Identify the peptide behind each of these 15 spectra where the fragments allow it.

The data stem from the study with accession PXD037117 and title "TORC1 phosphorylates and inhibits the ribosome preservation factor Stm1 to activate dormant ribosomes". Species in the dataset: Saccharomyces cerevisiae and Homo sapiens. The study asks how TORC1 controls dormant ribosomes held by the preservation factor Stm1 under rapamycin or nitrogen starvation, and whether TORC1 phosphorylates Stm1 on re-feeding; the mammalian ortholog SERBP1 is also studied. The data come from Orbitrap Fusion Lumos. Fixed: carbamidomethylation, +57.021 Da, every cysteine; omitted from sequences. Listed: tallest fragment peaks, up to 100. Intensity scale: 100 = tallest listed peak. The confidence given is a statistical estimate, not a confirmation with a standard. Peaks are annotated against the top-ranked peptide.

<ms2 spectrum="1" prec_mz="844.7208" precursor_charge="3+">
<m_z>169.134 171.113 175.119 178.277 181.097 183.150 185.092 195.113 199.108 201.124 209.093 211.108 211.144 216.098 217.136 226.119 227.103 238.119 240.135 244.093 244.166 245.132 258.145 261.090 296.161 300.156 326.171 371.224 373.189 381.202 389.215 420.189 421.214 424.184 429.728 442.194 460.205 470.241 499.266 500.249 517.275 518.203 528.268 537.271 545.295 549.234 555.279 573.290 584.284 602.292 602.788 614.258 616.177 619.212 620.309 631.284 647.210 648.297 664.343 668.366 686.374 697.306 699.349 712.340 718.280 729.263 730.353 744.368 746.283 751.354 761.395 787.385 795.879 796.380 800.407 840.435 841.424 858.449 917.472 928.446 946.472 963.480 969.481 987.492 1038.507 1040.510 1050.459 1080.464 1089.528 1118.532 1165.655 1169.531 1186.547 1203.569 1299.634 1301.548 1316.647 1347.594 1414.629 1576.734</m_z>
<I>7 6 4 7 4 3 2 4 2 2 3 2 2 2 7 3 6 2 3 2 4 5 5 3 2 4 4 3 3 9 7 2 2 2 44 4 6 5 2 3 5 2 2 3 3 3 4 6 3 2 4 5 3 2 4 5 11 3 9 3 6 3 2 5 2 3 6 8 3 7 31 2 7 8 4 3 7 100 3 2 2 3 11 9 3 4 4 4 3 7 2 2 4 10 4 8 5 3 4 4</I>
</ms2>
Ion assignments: 389.22 (y3 +NQK); 195.11 (y3++); 517.28 (y4 +Q); 664.34 (y5 +F); 761.40 (y6 +P); 381.20 (y6++); 858.45 (y7 +P); 429.73 (y7++); 987.49 (y8 +E); 1118.53 (y9 +M); 171.11 (b2 +LG); 258.15 (b3 +S); 460.21 (b5 +SD); 573.29 (b6 +I); 686.37 (b7 +L); 963.48 (b9 +NY); 1301.55 (b12 +S[Phospho]GN); 1414.63 (b13 +L); 499.27 (y4-H2O); 500.25 (y4-NH3); 744.37 (y6-NH3); 841.42 (y7-NH3); 421.21 (y7-NH3++); 969.48 (y8-H2O); 240.14 (b3-H2O); 442.19 (b5-H2O); 555.28 (b6-H2O); 668.37 (b7-H2O); 1089.53 (b11-H3PO4); 1203.57 (b12-H3PO4); 1316.65 (b13-H3PO4); 1576.73 (b15-H3PO4); 545.30 (a6); 199.11 (int. EP-CO); 209.09 (int. EP-H2O); 217.14 (int. LM-CO); 227.10 (int. EP); 245.13 (int. LM); 261.09 (int. ME); 373.19 (int. PFQ); 470.24 (int. PPFQ); 584.28 (int. PPFQN); 712.34 (int. PPFQNQ)
Putative IDs: {"LGSSDILNYS[Phospho]GNLMEPPFQNQK": 0.99}
Explained intensity: 65%
Bonds covered: 14 of 21

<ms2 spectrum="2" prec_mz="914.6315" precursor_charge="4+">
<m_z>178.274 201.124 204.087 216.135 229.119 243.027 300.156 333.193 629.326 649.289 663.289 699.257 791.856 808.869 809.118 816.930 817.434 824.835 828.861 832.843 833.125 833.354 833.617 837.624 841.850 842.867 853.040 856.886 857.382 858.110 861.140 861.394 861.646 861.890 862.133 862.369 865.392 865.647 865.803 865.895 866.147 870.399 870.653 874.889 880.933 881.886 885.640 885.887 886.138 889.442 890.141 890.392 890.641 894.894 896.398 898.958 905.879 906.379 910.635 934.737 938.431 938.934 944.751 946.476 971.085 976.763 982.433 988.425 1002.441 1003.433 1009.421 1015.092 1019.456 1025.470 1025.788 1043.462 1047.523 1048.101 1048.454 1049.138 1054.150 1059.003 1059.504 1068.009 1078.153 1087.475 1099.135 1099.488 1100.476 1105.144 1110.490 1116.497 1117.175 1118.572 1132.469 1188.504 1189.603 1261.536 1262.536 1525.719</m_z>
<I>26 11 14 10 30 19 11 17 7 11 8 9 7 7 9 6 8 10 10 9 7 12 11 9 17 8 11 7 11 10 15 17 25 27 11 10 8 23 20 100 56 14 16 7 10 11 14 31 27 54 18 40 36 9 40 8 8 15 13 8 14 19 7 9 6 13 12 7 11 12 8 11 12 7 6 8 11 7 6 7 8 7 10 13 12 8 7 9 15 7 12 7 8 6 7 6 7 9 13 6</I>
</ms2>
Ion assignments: none
Putative IDs: not identified

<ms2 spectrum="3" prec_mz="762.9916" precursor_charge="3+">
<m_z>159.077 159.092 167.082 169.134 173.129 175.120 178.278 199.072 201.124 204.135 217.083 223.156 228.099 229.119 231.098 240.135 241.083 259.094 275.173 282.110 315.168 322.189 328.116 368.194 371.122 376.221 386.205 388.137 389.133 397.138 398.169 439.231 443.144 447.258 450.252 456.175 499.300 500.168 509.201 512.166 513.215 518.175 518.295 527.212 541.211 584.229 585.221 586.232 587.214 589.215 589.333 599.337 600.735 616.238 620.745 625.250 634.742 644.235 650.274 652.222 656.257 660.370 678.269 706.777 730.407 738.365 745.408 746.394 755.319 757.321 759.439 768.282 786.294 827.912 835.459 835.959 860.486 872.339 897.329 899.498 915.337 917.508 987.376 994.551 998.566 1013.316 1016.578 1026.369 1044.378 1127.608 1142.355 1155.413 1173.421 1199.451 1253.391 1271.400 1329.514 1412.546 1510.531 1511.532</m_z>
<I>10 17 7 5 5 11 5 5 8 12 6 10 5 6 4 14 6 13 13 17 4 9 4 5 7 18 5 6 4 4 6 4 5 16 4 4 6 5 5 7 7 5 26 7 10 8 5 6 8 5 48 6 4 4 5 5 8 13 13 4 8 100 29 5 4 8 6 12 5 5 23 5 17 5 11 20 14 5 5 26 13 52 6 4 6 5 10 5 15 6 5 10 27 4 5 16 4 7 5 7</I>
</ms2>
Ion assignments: 204.14 (y2 +GK); 275.17 (y3 +A); 376.22 (y4 +T); 447.26 (y5 +A); 518.30 (y6 +A); 589.33 (y7 +A); 660.37 (y8 +A); 759.44 (y9 +V); 860.49 (y10 +T); 917.51 (y11 +G); 1016.58 (y12 +V); 389.13 (b4); 518.18 (b5 +E); 589.22 (b6 +A); 1013.32 (b10); 1142.36 (b11 +E); 1271.40 (b12 +E); 899.50 (y11-H2O); 450.25 (y11-H2O++); 998.57 (y12-H2O); 1127.61 (y13-H2O); 371.12 (b4-H2O); 500.17 (b5-H2O); 786.29 (b9-H3PO4); 915.34 (b10-H3PO4); 1044.38 (b11-H3PO4); 1173.42 (b12-H3PO4); 1253.39 (b12-H2O); 1329.51 (b14-H3PO4); 1510.53 (b15-H2O); 757.32 (parent-NH3+++); 159.08 (int. GT); 173.13 (int. TV-CO); 199.07 (int. SE-H2O); 201.12 (int. TV); 217.08 (int. SE); 229.12 (int. EV); 231.10 (int. EE-CO); 241.08 (int. EE-H2O); 259.09 (int. EE); 315.17 (int. AAAT); 388.14 (int. EEE); 1511.53 (b15-H2O M+1)
Putative IDs: {"GDSEEAS[Phospho]GAEEEVGTVAAAATAGK": 0.98}
Explained intensity: 58%
Bonds covered: 16 of 23

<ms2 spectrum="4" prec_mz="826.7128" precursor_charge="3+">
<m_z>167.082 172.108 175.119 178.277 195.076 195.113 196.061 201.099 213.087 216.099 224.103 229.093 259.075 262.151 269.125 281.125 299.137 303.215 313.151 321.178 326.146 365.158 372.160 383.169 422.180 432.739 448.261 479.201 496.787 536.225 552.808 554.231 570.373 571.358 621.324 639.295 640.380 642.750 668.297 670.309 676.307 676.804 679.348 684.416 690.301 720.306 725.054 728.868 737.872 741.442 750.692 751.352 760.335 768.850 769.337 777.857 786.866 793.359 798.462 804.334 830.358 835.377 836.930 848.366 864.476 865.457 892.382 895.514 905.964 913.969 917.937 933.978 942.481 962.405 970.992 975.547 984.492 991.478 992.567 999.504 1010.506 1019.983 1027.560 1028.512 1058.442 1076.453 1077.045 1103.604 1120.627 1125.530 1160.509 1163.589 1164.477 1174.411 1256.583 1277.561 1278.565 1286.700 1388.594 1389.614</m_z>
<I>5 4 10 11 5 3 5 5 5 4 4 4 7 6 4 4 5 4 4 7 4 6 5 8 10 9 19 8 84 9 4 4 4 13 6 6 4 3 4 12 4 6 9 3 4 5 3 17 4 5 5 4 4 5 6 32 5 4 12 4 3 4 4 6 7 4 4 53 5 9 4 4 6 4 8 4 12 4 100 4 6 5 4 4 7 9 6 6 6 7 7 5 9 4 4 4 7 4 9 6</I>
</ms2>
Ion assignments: 303.22 (y2 +RK); 570.37 (y5 +PGI); 684.42 (y7 +GG); 741.44 (y8 +G); 798.46 (y9 +G); 895.51 (y10 +P); 448.26 (y10++); 992.57 (y11 +P); 496.79 (y11++); 1120.63 (y12 +Q); 991.48 (y23++); 1019.98 (y24++ +G); 1125.53 (y27++ +PGG); 229.09 (b4); 326.15 (b5 +P); 383.17 (b6 +G); 554.23 (b9 +GGG); 975.55 (y11-NH3); 1103.60 (y12-NH3); 1286.70 (y14-H2O); 836.93 (y20-H3PO4++); 913.97 (y22-H3PO4++); 942.48 (y23-H3PO4++); 970.99 (y24-H3PO4++); 999.50 (y25-H3PO4++); 365.16 (b6-H2O); 422.18 (b7-H2O); 479.20 (b8-H2O); 536.23 (b9-H2O); 690.30 (b11-H2O); 804.33 (b13-H2O); 962.41 (b15-H3PO4); 1076.45 (b17-H3PO4); 1388.59 (b20-H3PO4); 201.10 (a4); 195.11 (int. PP); 216.10 (int. SQ); 269.13 (int. GGGP); 299.14 (int. GGPS); 313.15 (int. PSQ); 1389.61 (b20-H3PO4 M+1)
Putative IDs: {"GGGGPGGGGPGGGS[Phospho]AGGPSQPPGGGGPGIRK": 0.60, "GGGGPGGGGPGGGSAGGPS[Phospho]QPPGGGGPGIRK": 0.35}

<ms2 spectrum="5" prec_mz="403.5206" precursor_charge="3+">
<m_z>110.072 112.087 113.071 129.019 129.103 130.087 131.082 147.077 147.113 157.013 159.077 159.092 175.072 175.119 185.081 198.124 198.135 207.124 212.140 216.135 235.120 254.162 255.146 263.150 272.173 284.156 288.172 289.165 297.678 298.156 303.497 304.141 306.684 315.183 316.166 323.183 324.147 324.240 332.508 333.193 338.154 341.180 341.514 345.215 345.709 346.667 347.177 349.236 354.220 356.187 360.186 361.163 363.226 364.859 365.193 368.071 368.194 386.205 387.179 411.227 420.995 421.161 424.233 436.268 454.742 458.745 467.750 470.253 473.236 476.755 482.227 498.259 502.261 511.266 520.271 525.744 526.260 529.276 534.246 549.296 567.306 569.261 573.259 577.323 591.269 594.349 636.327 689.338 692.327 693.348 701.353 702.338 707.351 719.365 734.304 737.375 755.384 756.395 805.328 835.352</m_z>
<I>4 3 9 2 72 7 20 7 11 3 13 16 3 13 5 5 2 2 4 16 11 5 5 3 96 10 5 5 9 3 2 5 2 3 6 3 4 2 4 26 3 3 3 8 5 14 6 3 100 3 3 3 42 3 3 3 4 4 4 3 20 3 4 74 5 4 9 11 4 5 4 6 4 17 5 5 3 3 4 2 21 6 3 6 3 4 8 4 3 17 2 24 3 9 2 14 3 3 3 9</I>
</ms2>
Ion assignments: 147.11 (y1 +K); 333.19 (y2 +W); 470.25 (y3 +H); 567.31 (y4 +P); 284.16 (y4++); 734.30 (y5 +S[Phospho]); 835.35 (y6 +T); 482.23 (y7++ +K); 525.74 (y8++ +S); 569.26 (y9++ +S); 159.08 (b2 +AS); 129.10 (y1-H2O); 130.09 (y1-NH3); 315.18 (y2-H2O); 316.17 (y2-NH3); 549.30 (y4-H2O); 636.33 (y5-H3PO4); 737.38 (y6-H3PO4); 476.76 (y8-H3PO4++); 520.27 (y9-H3PO4++); 131.08 (a2); 110.07 (Imm-H); 159.09 (Imm-W)
Putative IDs: {"ASSKTS[Phospho]PHWK": 0.98}
Explained intensity: 28%
Bonds covered: 9 of 9

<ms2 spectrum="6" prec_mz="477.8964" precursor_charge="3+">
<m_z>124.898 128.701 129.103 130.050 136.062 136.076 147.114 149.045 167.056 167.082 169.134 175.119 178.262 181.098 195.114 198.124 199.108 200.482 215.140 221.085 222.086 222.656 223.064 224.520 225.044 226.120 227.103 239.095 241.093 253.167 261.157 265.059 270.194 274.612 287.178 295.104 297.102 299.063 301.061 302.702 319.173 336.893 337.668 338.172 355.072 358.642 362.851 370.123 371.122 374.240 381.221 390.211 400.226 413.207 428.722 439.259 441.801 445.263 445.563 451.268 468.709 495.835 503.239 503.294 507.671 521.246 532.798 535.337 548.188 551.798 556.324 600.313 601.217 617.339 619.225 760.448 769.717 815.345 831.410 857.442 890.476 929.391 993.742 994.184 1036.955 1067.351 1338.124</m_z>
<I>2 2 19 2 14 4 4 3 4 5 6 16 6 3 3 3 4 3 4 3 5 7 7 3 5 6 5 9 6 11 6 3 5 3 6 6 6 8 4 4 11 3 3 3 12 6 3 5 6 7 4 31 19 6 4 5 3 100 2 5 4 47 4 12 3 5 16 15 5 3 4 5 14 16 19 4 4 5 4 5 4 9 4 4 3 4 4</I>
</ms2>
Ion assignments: 175.12 (y1 +R); 319.17 (y3 +GS); 390.21 (y4 +A); 503.29 (y5 +I); 617.34 (y6 +N); 548.19 (b5); 619.23 (b6 +A); 358.64 (b7++ +P); 815.35 (b8 +V); 929.39 (b9 +N); 600.31 (y6-NH3); 521.25 (b6-H3PO4); 601.22 (b6-H2O); 831.41 (b9-H3PO4)
Putative IDs: {"S[Phospho]AHATAPVNIAGSR": 0.70, "SAHAT[Phospho]APVNIAGSR": 0.30}

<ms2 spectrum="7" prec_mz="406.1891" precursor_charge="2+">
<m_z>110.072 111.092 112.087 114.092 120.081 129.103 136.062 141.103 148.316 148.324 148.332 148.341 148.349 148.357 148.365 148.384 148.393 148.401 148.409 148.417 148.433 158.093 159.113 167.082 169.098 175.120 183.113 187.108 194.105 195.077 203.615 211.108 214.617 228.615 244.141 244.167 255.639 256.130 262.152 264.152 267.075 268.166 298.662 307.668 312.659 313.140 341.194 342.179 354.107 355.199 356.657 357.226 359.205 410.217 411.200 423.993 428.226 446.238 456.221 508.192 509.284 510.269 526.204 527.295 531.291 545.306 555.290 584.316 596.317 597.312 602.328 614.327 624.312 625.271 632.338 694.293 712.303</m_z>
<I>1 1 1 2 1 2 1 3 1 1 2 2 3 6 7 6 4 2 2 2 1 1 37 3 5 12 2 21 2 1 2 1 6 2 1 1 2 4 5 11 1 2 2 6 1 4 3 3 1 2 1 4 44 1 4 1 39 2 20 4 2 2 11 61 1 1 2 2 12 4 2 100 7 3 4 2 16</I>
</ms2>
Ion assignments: 175.12 (y1 +R); 262.15 (y2 +S); 359.21 (y3 +P); 625.27 (y5 +S[Phospho]V); 313.14 (y5++); 712.30 (y6 +S); 356.66 (y6++); 187.11 (b2 +VS); 354.11 (b3 +S[Phospho]); 158.09 (y1-NH3); 244.14 (y2-H2O); 341.19 (y3-H2O); 342.18 (y3-NH3); 527.30 (y5-H3PO4); 264.15 (y5-H3PO4++); 614.33 (y6-H3PO4); 694.29 (y6-H2O); 307.67 (y6-H3PO4++); 169.10 (b2-H2O); 256.13 (b3-H3PO4); 355.20 (b4-H3PO4); 159.11 (a2); 267.08 (int. S[Phospho]V); 112.09 (Imm-R-NH3)
Putative IDs: {"VSS[Phospho]VPSR": 0.99}
Explained intensity: 63%
Bonds covered: 6 of 6

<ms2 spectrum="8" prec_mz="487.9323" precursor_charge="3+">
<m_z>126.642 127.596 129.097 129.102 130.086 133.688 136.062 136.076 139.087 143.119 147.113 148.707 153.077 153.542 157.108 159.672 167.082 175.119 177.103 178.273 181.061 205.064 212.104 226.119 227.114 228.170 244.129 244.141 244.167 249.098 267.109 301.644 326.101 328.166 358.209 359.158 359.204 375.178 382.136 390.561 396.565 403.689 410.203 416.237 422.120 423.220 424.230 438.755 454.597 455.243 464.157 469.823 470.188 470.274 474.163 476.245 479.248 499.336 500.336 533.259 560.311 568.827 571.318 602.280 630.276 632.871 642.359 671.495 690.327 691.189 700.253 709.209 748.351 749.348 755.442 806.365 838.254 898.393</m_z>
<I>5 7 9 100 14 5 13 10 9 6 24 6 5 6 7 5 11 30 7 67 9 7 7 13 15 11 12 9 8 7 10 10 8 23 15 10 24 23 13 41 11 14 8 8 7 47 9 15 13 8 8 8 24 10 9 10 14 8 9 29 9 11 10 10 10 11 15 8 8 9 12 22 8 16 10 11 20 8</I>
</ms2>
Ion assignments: none
Putative IDs: unknown

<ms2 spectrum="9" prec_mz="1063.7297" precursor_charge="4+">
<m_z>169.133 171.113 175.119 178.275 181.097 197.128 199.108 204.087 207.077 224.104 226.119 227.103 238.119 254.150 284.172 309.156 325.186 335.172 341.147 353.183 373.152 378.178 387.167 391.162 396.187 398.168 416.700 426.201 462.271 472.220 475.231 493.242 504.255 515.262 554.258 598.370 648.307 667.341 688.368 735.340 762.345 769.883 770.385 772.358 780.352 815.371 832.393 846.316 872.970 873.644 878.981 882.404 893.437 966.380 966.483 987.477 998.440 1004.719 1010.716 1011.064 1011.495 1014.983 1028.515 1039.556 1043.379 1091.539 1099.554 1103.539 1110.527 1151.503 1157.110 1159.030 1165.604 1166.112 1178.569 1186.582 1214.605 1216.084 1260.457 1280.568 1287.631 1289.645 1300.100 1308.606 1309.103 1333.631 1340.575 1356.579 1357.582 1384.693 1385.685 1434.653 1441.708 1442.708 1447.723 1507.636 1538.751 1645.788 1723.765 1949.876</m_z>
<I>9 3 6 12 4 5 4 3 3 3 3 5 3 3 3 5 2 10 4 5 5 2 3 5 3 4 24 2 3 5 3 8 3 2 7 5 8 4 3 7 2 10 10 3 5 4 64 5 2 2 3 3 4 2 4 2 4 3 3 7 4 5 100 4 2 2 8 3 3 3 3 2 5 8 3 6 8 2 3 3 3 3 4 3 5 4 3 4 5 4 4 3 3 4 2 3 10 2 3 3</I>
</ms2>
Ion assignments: none
Putative IDs: unidentified

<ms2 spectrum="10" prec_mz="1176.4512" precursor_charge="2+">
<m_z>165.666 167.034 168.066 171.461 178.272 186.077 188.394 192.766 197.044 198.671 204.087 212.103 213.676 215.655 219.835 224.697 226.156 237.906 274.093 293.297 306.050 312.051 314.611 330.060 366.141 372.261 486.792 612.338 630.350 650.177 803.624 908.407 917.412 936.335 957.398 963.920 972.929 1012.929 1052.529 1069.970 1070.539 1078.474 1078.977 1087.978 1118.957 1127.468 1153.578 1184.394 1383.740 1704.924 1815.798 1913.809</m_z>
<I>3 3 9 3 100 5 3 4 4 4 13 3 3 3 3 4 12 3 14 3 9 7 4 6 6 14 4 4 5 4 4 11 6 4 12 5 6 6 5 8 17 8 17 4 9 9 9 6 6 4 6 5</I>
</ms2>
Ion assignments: none
Putative IDs: no reliable match

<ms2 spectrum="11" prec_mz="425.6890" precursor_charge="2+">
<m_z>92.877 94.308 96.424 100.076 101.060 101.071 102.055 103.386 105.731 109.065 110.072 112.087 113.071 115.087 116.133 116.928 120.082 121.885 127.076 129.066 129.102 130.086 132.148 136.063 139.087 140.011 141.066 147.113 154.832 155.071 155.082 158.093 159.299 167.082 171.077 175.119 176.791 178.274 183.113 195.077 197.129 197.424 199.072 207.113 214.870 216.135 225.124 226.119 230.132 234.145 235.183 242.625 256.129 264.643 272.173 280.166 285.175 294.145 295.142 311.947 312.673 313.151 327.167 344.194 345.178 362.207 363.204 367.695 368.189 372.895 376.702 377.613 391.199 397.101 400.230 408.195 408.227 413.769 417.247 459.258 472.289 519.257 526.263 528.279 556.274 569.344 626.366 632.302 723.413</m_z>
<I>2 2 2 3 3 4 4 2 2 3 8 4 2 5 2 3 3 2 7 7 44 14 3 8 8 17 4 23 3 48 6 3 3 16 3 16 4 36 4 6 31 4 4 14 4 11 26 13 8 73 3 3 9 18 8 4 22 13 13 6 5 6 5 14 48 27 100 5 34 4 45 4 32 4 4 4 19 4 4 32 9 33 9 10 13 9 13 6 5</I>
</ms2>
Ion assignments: 147.11 (y1 +K); 234.15 (y2 +S); 129.10 (y1-H2O); 130.09 (y1-NH3); 216.14 (y2-H2O); 363.20 (y3-H2O); 226.12 (y4-NH3++); 519.26 (b5-H3PO4); 376.70 (parent-H3PO4++); 120.08 (Imm-F)
Putative IDs: {"KS[Phospho]SSFSK": 0.75, "KSS[Phospho]SFSK": 0.10, "none of these": 0.15}

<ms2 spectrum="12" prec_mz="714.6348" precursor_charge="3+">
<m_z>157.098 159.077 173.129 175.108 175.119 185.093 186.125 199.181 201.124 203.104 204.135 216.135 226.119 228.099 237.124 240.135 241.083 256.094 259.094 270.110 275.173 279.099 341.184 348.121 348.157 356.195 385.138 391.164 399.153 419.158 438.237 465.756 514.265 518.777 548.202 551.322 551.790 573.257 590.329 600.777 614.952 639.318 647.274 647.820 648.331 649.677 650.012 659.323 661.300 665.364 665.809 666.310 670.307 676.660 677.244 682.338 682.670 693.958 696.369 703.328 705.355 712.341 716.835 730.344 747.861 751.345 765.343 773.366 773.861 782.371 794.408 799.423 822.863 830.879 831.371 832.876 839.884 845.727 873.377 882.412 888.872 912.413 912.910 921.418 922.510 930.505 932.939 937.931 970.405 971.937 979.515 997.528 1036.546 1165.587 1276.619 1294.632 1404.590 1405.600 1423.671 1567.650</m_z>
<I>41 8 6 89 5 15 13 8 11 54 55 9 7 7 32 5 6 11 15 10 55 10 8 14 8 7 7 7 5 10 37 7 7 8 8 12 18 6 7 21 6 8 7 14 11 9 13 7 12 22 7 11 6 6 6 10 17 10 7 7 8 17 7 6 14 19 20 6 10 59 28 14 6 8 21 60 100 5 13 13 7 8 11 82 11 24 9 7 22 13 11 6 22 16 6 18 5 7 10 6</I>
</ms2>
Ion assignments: 204.14 (y2 +GK); 275.17 (y3 +A); 438.24 (y4 +Y); 551.32 (y5 +L); 665.36 (y6 +N); 794.41 (y7 +E); 922.51 (y8 +K); 1036.55 (y9 +N); 518.78 (y9++); 1165.59 (y10 +E); 1294.63 (y11 +E); 647.82 (y11++); 1423.67 (y12 +E); 712.34 (y12++); 747.86 (y13++ +A); 888.87 (y15++ +DS[Phospho]); 970.41 (y16++ +Y); 647.27 (y16+++); 203.10 (b2 +TT); 186.13 (y2-H2O); 648.33 (y6-NH3); 1276.62 (y11-H2O); 782.37 (y14-H3PO4++); 839.88 (y15-H3PO4++); 921.42 (y16-H3PO4++); 971.94 (y17-H3PO4++); 185.09 (b2-H2O); 348.16 (b3-H2O); 175.11 (a2); 241.08 (int. EE-H2O); 259.09 (int. EE); 279.10 (int. YD)
Putative IDs: {"TTYDS[Phospho]AEEENKENLYAGK": 0.99}
Explained intensity: 54%
Bonds covered: 14 of 17

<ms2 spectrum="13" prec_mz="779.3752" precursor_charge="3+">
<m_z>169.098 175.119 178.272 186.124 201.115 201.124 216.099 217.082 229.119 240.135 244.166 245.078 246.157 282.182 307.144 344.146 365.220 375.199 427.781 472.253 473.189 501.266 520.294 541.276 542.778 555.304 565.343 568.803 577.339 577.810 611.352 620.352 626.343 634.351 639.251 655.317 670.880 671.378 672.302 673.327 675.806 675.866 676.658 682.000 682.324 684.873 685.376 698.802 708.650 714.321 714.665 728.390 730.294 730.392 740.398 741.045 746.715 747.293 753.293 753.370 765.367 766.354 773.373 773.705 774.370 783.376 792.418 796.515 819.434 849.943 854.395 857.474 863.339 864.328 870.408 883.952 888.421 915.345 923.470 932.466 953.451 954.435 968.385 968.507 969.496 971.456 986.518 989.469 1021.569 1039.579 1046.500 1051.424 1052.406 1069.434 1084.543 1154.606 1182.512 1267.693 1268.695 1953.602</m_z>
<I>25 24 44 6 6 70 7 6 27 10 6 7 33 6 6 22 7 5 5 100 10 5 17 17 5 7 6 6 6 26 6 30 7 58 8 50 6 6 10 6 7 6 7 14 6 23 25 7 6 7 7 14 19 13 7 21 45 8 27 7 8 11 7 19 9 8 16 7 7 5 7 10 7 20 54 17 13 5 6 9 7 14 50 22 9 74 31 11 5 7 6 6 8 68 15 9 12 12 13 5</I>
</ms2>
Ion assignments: 175.12 (y1 +R); 246.16 (y2 +A); 375.20 (y3 +E); 472.25 (y4 +P); 639.25 (y5 +S[Phospho]); 753.29 (y6 +N); 968.39 (y8 +SQ); 1069.43 (y9 +T); 1182.51 (y10 +I); 675.81 (y12++ +PA); 932.47 (y16++); 741.05 (y19+++ +LDE); 229.12 (b2 +DL); 344.15 (b3 +D); 473.19 (b4 +E); 857.47 (b7 +KKK); 986.52 (b8 +E); 1154.61 (b10 +PA); 577.81 (b10++); 1267.69 (b11 +I); 634.35 (b11++); 684.87 (b12++ +T); 728.39 (b13++ +S); 792.42 (b14++ +Q); 541.28 (y5-H3PO4); 655.32 (y6-H3PO4); 783.38 (y7-H3PO4); 863.34 (y7-H2O); 864.33 (y7-NH3); 870.41 (y8-H3PO4); 971.46 (y9-H3PO4); 1051.42 (y9-H2O); 1052.41 (y9-NH3); 1084.54 (y10-H3PO4); 542.78 (y10-H3PO4++); 819.43 (y15-H3PO4++); 923.47 (y16-H2O++); 968.51 (b8-H2O); 969.50 (b8-NH3); 568.80 (b10-H2O++); 675.87 (b12-H2O++); 883.95 (b16-H3PO4++); 201.12 (a2); 746.72 (parent-H3PO4+++); 773.37 (parent-H2O+++); 773.71 (parent-NH3+++); 169.10 (int. PA); 216.10 (int. SQ); 217.08 (int. DE-CO); 245.08 (int. DE); 282.18 (int. PAI); 501.27 (int. DEKK); 685.38 (b12++ M+1); 1268.70 (b11 M+1)
Putative IDs: {"DLDEKKKEPAITSQNS[Phospho]PEAR": 0.99}
Explained intensity: 74%
Bonds covered: 16 of 19

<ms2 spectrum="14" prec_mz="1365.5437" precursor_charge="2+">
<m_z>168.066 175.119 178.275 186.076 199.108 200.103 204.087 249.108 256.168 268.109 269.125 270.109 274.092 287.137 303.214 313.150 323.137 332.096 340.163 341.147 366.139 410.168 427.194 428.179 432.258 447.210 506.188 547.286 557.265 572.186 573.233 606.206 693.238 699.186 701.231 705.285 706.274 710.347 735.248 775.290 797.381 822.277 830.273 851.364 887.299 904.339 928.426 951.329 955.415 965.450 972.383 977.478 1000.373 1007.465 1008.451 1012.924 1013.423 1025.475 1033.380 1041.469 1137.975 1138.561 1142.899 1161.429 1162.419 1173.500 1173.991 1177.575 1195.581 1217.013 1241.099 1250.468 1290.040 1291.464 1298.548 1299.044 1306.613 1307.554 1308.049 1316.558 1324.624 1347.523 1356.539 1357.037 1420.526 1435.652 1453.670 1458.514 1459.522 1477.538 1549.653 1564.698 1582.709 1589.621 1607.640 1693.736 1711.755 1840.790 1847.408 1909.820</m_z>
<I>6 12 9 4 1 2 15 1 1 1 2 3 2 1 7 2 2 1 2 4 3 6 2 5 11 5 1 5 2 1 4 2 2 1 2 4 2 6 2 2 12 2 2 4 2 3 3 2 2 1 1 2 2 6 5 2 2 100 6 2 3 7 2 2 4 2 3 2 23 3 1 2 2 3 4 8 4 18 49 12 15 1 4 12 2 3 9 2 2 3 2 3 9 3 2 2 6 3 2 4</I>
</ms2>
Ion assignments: 175.12 (y1 +R); 303.21 (y2 +K); 432.26 (y3 +E); 547.29 (y4 +D); 710.35 (y5 +Y); 797.38 (y6 +S); 928.43 (y7 +M); 1025.48 (y8 +P); 1138.56 (y9 +L); 1195.58 (y10 +G); 1324.62 (y11 +E); 1453.67 (y12 +E); 1582.71 (y13 +E); 1711.76 (y14 +E); 1840.79 (y15 +E); 200.10 (b2 +QA); 287.14 (b3 +S); 1007.47 (y8-H2O); 1008.45 (y8-NH3); 1177.58 (y10-H2O); 1306.61 (y11-H2O); 1435.65 (y12-H2O); 1564.70 (y13-H2O); 1693.74 (y14-H2O); 1909.82 (y16-H3PO4); 955.42 (y16-H3PO4++); 1012.92 (y17-H3PO4++); 1137.98 (y19-H3PO4++); 1173.50 (y20-H3PO4++); 1217.01 (y21-H3PO4++); 269.13 (b3-H2O); 270.11 (b3-NH3); 340.16 (b4-H2O); 341.15 (b4-NH3); 427.19 (b5-H2O); 428.18 (b5-NH3); 705.29 (b7-H2O); 706.27 (b7-NH3); 1607.64 (b15-H3PO4); 1316.56 (parent-H3PO4++); 1356.54 (parent-H2O++); 1357.04 (parent-NH3++); 1013.42 (y17-H3PO4++ M+1); 1173.99 (y20-H3PO4++ M+1)
Putative IDs: {"QASASYDS[Phospho]EEEEEGLPMSYDEKR": 0.99}
Explained intensity: 60%
Bonds covered: 17 of 22

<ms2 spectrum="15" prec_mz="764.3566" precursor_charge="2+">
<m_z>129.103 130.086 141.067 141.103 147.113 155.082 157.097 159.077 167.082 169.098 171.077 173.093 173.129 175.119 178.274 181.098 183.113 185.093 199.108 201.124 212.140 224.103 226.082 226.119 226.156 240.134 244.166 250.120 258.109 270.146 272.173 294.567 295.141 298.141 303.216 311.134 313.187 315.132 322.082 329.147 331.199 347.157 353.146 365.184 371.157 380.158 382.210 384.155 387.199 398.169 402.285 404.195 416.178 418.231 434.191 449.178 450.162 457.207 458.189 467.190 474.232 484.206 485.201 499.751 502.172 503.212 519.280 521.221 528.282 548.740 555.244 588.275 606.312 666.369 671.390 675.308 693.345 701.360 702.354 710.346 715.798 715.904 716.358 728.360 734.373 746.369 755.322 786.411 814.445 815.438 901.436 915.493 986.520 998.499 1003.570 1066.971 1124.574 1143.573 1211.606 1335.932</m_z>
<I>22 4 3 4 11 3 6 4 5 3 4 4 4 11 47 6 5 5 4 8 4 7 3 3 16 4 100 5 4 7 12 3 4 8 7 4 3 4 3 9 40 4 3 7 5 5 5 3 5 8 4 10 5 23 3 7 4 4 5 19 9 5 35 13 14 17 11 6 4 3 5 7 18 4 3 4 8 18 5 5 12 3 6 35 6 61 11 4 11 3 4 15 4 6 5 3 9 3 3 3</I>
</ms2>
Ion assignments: none
Putative IDs: no reliable match